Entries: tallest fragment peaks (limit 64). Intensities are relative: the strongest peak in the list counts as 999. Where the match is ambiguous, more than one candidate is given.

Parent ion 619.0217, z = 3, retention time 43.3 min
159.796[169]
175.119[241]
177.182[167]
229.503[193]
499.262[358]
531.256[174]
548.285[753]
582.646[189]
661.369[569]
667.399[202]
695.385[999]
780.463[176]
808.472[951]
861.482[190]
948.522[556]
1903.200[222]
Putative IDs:
  RNDIPVIVSSLLPFER, probability 0.99
PTMs: none; Theoretical neutral mass: 1854.0363 Da; Intensity explained: 78%; Neutral mass: 1854.043 Da; Residues whose order the peaks leave open: R1-I4, P5-V6, S10-L11, P13-E15
Peak identities: y1 = 175.119, b4 = 499.262, y4-NH3 = 531.256, y4 = 548.285, y5 = 661.369, b6 = 695.385, b7 = 808.472, y7 = 861.482, y8 = 948.522

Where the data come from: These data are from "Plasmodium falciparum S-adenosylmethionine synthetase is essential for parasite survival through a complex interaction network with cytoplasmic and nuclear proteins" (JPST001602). Sample conditions: organism: Plasmodium falciparum; strain: NF54; extract: streptavidin pull-down of biotinylated proteins; method: nanoLC-MS/MS Orbitrap Exploris 480 DDA positive mode. Proteins were proteolysed with trypsin. Fragmentation = HCD.